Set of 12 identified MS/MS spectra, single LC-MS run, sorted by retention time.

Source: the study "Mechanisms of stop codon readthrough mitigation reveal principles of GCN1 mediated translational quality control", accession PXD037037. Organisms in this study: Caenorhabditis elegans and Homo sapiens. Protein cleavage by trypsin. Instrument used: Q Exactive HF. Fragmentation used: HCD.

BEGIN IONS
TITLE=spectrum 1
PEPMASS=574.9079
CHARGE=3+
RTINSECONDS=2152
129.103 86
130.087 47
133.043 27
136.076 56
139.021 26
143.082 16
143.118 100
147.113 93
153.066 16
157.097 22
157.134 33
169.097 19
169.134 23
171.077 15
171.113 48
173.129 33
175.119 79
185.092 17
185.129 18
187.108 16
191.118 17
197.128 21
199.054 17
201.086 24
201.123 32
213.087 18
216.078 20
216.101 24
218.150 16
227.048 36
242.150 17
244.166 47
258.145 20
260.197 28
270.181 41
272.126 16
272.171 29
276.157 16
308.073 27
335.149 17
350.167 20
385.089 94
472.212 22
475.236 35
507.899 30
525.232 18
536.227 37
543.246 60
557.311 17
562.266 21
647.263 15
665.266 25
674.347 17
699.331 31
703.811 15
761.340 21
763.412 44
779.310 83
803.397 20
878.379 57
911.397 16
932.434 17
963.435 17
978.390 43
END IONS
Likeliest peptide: C(cam)M(ox)LYNNPDHSPC(cam)AK, probability 0.99
PTMs: carbamidomethylation on C1, oxidation on M2 and carbamidomethylation on C12
Formula: C70H107N21O24S3
Intensity explained: 25%
Bonds covered: 7 of 13
Protein: NADH dehydrogenase [ubiquinone] 1 beta subcomplex subunit 10 (ndub-10, Q93831)
Observed mass: 1721.702 Da
Order taken from the database: C1-M2, L3-N6, P7-D8, P11-C12
Ions assigned:
y1-H2O+: 129.103
y1-NH3+: 130.087
a1+: 133.043
immonium Y: 136.076
y1+: 147.113
y2-NH3+: 201.123
y2+: 218.150
b2+: 308.073
y6++: 350.167
y4+: 475.236
y5+: 562.266
y6+: 699.331
y8+: 911.397

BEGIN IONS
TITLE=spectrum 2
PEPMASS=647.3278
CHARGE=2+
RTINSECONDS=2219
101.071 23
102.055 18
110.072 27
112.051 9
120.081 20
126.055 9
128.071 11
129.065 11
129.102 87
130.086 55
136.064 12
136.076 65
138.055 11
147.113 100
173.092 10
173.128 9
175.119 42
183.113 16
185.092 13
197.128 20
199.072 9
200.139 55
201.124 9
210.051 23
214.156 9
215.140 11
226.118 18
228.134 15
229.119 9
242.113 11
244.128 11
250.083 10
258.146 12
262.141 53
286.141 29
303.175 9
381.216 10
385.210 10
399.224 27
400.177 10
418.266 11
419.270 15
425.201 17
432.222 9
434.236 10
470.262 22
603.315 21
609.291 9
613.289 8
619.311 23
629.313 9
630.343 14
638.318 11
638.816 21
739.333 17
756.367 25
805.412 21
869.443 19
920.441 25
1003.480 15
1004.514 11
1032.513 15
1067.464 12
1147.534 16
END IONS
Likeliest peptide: QLNRDELYDK, probability 0.90
PTMs: none
Formula: C55H88N16O20
Intensity explained: 46%
Bonds covered: 4 of 9
Protein: Dynamin-like GTPase OPA1, mitochondrial (eat-3, Q18965)
Observed mass: 1292.641 Da
Order taken from the database: Q1-E6
Ions assigned:
a1+: 101.071
immonium E: 102.055
y1-H2O+: 129.102
y1-NH3+: 130.086
immonium Y: 136.076
y1+: 147.113
a2+: 214.156
y2-H2O+: 244.128
y2+: 262.141
y3+: 425.201
precursor-H2O++: 638.318
precursor-NH3++: 638.816
b6-NH3+: 739.333
b6+: 756.367
b7+: 869.443
y7-H2O+: 920.441
a8+: 1004.514
b8+: 1032.513
b9+: 1147.534

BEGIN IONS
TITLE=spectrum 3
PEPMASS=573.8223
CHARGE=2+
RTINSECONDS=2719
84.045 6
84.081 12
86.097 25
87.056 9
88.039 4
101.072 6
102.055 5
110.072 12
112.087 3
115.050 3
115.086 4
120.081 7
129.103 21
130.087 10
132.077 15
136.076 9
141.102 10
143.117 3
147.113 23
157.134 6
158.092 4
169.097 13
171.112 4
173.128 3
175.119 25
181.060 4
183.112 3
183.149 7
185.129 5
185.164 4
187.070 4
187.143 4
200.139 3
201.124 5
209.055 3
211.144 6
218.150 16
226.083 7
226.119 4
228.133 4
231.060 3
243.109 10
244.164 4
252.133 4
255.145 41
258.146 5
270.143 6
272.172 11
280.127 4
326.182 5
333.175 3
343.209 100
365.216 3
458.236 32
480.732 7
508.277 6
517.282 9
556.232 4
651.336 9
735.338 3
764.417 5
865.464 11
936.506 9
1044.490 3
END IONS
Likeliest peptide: LPATISSTTQK, probability 0.99
PTMs: none
Formula: C49H87N13O18
Intensity explained: 30%
Bonds covered: 6 of 10
Protein: Receptor-mediated endocytosis protein 6 (rme-6, Q9GYH7)
Observed mass: 1145.630 Da
Order taken from the database: S6-Q10
Ions assigned:
immonium Q-NH3: 84.045
immonium K-NH3: 84.081
immonium L/I: 86.097
immonium Q: 101.072
y1-H2O+: 129.103
y1-NH3+: 130.087
y1+: 147.113
a2+: 183.149
b2+: 211.144
internal PAT-H2O: 252.133
y2-NH3+: 258.146
internal PAT: 270.143
b4-H2O+: 365.216
y10-H2O++: 508.277
y10++: 517.282
y6+: 651.336
y7+: 764.417
y8+: 865.464
y9+: 936.506

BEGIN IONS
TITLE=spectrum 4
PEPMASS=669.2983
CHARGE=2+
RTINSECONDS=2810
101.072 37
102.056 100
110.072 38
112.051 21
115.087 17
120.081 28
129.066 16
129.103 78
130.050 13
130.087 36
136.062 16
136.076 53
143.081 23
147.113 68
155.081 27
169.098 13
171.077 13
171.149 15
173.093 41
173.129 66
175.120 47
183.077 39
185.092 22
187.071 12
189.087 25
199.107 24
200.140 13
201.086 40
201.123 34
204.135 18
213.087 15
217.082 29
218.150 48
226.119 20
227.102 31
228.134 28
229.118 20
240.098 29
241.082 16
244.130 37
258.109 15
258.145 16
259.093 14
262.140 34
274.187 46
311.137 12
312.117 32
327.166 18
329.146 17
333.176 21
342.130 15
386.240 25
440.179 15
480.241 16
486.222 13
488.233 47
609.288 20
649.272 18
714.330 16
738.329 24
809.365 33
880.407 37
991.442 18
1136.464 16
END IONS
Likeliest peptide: EAEQAAEEFDAK, probability 0.99
PTMs: none
Formula: C56H84N14O24
Intensity explained: 45%
Bonds covered: 9 of 11
Observed mass: 1336.582 Da
Order taken from the database: E1-A2, E3-Q4
Ions assigned:
immonium Q: 101.072
a1+: 102.056
immonium F: 120.081
y1-H2O+: 129.103
y1-NH3+: 130.087
y1+: 147.113
a2+: 173.093
b2-H2O+: 183.077
y2-H2O+: 200.140
b2+: 201.086
y2-NH3+: 201.123
y2+: 218.150
internal AEQ-H2O: 311.137
b3-H2O+: 312.117
internal AEQ: 329.146
y3+: 333.176
b4-H2O+: 440.179
y4+: 480.241
y5+: 609.288
y6+: 738.329
y7+: 809.365
y8+: 880.407
y9-NH3+: 991.442

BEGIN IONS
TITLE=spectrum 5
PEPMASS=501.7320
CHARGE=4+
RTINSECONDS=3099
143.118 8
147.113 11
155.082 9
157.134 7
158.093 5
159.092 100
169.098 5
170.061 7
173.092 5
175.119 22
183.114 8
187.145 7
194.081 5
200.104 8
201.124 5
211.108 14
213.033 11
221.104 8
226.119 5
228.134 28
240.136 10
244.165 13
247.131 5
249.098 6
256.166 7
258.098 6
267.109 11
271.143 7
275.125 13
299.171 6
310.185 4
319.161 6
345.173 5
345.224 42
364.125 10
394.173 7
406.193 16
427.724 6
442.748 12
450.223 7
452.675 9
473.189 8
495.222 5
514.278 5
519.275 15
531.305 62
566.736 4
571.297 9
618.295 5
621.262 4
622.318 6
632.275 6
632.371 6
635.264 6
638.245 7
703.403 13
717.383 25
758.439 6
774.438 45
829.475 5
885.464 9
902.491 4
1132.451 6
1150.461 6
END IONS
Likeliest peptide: EDHHHHEVEHWWGIR, probability 0.90
PTMs: none
Formula: C90H118N30O24
Intensity explained: 48%
Bonds covered: 6 of 14
Protein: RNAi-Induced Longevity (ril-1, O17694)
Observed mass: 2002.899 Da
Order taken from the database: E1-H5, H6-E9, G13-I14
Ions assigned:
y1-NH3+: 158.093
immonium W: 159.092
y1+: 175.119
internal HH-CO: 247.131
internal HE-H2O: 249.098
internal HE: 267.109
internal HH: 275.125
y3+: 345.224
b3-H2O+: 364.125
y6++: 427.724
y10+++: 450.223
b7-H2O++: 452.675
internal HEVE: 495.222
y4-NH3+: 514.278
y4+: 531.305
b9-H2O++: 566.736
b10-H2O++: 635.264
b5-H2O+: 638.245
y5+: 717.383
b9-H2O+: 1132.451
b9+: 1150.461

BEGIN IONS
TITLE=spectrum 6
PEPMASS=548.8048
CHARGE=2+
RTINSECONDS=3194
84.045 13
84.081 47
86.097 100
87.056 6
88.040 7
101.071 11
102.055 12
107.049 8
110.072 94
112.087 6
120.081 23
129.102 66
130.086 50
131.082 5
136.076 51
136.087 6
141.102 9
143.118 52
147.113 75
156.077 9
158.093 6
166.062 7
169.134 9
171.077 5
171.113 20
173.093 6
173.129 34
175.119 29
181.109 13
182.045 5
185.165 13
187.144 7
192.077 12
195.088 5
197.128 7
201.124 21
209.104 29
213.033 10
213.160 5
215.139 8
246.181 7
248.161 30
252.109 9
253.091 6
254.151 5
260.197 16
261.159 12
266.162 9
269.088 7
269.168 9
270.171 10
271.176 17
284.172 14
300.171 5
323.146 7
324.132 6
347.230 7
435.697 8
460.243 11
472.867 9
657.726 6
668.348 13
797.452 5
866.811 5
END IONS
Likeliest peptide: GIEGHTIELK, probability 0.90
PTMs: none
Formula: C48H81N13O16
Intensity explained: 49%
Bonds covered: 4 of 9
Protein: NCAM (Neural cell adhesion molecule) homolog (ncam-1, Q8MQ86)
Observed mass: 1095.595 Da
Order taken from the database: G1-I2, G4-E8
Ions assigned:
immonium E-H2O: 84.045
immonium K-NH3: 84.081
immonium L/I: 86.097
immonium E: 102.055
immonium H: 110.072
y1-H2O+: 129.102
y1-NH3+: 130.086
a2+: 143.118
y1+: 147.113
b2+: 171.113
y2+: 260.197
internal EGH: 324.132
y7+: 797.452

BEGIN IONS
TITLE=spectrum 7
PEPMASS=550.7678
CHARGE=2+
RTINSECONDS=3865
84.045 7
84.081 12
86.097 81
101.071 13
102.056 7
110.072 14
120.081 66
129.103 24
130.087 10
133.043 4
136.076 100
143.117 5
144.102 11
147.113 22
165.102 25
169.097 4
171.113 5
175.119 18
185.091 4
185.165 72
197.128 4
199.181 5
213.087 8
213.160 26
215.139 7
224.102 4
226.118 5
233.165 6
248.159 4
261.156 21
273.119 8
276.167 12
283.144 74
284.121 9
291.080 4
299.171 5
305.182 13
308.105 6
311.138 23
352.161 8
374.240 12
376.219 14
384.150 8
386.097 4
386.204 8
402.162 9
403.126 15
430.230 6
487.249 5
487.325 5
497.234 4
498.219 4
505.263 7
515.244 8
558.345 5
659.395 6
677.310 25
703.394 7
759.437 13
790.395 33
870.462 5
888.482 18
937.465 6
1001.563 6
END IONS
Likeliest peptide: YFLGDEAGTK, probability 0.99
PTMs: none
Formula: C50H73N11O17
Intensity explained: 55%
Bonds covered: 8 of 9
Protein: Nucleoporin_N domain-containing protein (npp-8, Q95Y15)
Observed mass: 1099.521 Da
Order taken from the database: G4-D5
Ions assigned:
immonium E-H2O: 84.045
immonium K-NH3: 84.081
immonium L/I: 86.097
immonium E: 102.056
immonium F: 120.081
y1-H2O+: 129.103
y1-NH3+: 130.087
immonium Y: 136.076
internal LG-CO: 143.117
y1+: 147.113
internal LG: 171.113
y2+: 248.159
a2+: 283.144
y3+: 305.182
b2+: 311.138
y4+: 376.219
y5-H2O+: 487.249
y5+: 505.263
y7+: 677.310
y8+: 790.395
y9+: 937.465

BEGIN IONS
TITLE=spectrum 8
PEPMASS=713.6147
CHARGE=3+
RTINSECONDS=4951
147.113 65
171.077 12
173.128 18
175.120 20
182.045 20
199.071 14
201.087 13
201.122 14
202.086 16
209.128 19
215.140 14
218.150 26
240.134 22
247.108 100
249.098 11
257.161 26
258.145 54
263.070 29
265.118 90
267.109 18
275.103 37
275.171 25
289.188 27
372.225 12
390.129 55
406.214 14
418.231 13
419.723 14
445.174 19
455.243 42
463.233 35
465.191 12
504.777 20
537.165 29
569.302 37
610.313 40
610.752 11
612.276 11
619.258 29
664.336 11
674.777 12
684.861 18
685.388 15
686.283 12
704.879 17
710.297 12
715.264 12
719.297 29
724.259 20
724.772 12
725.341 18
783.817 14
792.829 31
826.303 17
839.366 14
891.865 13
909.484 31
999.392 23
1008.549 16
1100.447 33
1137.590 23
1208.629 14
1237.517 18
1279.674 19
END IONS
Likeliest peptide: EYDM(ox)FAEHTC(cam)NDFGMQK, probability 0.99
PTMs: oxidation on M4 and carbamidomethylation on C10
Formula: C90H127N23O32S3
Intensity explained: 51%
Bonds covered: 12 of 16
Protein: Propionyl-CoA carboxylase beta chain, mitochondrial (pccb-1, Q20676)
Observed mass: 2137.822 Da
Order taken from the database: E1-M4, A6-E7
Ions assigned:
y1+: 147.113
internal AE: 201.087
internal EH-H2O: 249.098
y2-H2O+: 257.161
y2-NH3+: 258.145
internal DM(ox): 263.070
a2+: 265.118
internal EH: 267.109
b2-H2O+: 275.103
y2+: 275.171
b3-H2O+: 390.129
y3+: 406.214
y4+: 463.233
b4-H2O+: 537.165
y5+: 610.313
y10-NH3++: 610.752
y10++: 619.258
y11-H2O++: 674.777
y12-H2O++: 710.297
y12++: 719.297
y6+: 725.341
y13-H2O++: 783.817
y13++: 792.829
y7+: 839.366
y8+: 999.392
y9+: 1100.447
y10+: 1237.517

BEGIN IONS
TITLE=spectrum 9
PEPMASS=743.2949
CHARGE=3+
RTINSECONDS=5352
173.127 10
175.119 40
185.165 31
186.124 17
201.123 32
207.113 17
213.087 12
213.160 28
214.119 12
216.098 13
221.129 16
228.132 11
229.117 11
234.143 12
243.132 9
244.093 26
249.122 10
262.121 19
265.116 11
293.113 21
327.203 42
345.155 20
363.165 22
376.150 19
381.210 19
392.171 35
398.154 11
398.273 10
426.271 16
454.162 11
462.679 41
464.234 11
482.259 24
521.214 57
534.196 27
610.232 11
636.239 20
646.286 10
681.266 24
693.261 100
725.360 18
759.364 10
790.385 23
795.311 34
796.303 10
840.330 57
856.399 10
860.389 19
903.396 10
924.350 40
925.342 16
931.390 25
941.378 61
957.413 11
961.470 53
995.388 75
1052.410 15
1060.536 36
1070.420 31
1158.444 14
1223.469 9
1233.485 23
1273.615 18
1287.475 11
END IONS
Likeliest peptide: RM(ox)DDFNEAYETFGDEGC(cam)R, probability 0.99
PTMs: oxidation on M2 and carbamidomethylation on C17
Formula: C91H130N26O36S2
Intensity explained: 57%
Bonds covered: 13 of 17
Protein: Cation-transporting P-type ATPase N-terminal domain-containing protein (catp-3, O16331)
Observed mass: 2226.863 Da
Order taken from the database: R1-D4, G16-C17
Ions assigned:
y1+: 175.119
internal NE-CO: 216.098
internal TF-CO: 221.129
internal NE: 244.093
internal TF: 249.122
internal FN: 262.121
internal YE-CO: 265.116
internal YE: 293.113
y3+: 392.171
b6++: 398.154
b7-NH3++: 454.162
b7++: 462.679
y4+: 521.214
b4+: 534.196
y5+: 636.239
b5+: 681.266
y6+: 693.261
b6+: 795.311
y7+: 840.330
b7+: 924.350
b8-CH4SO+: 931.390
y8+: 941.378
b8+: 995.388
y9-H2O+: 1052.410
y9+: 1070.420
b9+: 1158.444
y10+: 1233.485

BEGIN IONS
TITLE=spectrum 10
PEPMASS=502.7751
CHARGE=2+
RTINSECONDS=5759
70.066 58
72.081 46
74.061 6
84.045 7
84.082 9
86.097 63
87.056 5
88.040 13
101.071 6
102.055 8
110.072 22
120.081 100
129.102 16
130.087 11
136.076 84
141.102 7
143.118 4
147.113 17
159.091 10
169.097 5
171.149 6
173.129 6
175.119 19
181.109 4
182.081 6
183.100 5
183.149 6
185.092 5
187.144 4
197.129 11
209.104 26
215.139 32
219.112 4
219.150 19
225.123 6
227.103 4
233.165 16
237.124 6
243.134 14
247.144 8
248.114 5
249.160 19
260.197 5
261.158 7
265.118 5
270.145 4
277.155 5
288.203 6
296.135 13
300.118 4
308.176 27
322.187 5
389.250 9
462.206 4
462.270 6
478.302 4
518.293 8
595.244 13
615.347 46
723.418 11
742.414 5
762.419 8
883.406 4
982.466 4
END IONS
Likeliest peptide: ELFPETIR, probability 0.99
PTMs: none
Formula: C46H73N11O14
Intensity explained: 48%
Bonds covered: 6 of 7
Protein: PRotein arginine MethylTransferase (prmt-9, O02325)
Observed mass: 1003.536 Da
Order taken from the database: E1-L2
Ions assigned:
immonium P: 70.066
immonium T: 74.061
immonium E-H2O: 84.045
immonium L/I: 86.097
a1+: 102.055
immonium F: 120.081
y1+: 175.119
a2+: 215.139
b2-H2O+: 225.123
internal PE: 227.103
internal LF-CO: 233.165
b2+: 243.134
internal LF: 261.158
y2+: 288.203
y5++: 308.176
y3+: 389.250
y4+: 518.293
y5+: 615.347
y6+: 762.419

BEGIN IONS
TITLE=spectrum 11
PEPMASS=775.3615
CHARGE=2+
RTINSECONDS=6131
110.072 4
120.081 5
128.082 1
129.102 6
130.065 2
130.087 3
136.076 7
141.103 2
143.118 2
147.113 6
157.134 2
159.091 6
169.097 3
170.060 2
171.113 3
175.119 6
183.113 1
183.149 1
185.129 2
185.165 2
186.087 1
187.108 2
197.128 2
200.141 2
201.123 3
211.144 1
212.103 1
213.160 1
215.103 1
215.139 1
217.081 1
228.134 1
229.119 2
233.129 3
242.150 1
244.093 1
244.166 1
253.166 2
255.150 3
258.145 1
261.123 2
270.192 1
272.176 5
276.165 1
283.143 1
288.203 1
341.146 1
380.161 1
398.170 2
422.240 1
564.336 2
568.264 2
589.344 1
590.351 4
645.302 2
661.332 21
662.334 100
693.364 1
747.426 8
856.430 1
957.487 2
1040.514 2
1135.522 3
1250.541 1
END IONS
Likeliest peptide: WLDPNC(cam)DQVFQK, probability 0.90
PTMs: carbamidomethylation on C6
Formula: C69H100N18O21S
Intensity explained: 15%
Bonds covered: 4 of 11
Protein: Putative cytochrome P450 CYP13A10 (cyp-13A10, Q09653)
Observed mass: 1548.708 Da
Order taken from the database: W1-L2, P4-V9, F10-Q11
Ions assigned:
immonium F: 120.081
y1-H2O+: 129.102
y1-NH3+: 130.087
y1+: 147.113
immonium W: 159.091
y2-NH3+: 258.145
a2+: 272.176
y3+: 422.240
y9++: 568.264
y9+: 1135.522
y10+: 1250.541

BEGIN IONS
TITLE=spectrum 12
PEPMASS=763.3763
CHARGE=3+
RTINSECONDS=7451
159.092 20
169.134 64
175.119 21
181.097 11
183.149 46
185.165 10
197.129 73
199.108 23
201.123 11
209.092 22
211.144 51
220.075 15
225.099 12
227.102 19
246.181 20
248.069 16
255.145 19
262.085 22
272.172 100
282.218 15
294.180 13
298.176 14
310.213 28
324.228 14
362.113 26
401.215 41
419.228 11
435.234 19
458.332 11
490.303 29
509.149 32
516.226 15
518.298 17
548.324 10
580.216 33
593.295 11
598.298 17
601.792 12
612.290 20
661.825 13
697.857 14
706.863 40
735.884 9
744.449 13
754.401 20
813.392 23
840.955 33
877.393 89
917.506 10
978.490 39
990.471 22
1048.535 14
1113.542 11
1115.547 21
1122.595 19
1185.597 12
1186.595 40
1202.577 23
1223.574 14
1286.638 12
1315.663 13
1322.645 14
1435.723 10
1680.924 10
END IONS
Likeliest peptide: C(cam)SNM(ox)VPILATHMNTEDVLVK, probability 0.99
PTMs: carbamidomethylation on C1 and oxidation on M4
Formula: C96H162N26O32S3
Intensity explained: 16%
Bonds covered: 11 of 19
Protein: CYtochrome P450 family (cyp-14a5, Q27531)
Observed mass: 2287.107 Da
Order taken from the database: C1-S2, P6-I7, L8-A9, N13-D16, V17-L18, V19-K20
Ions assigned:
a2+: 220.075
y2+: 246.181
b2+: 248.069
b3+: 362.113
y4+: 458.332
b4+: 509.149
y10++: 593.295
b11-NH3++: 612.290
y13++: 735.884
y15++: 840.955
y8+: 917.506
y9+: 1048.535
y10+: 1185.597
y11+: 1286.638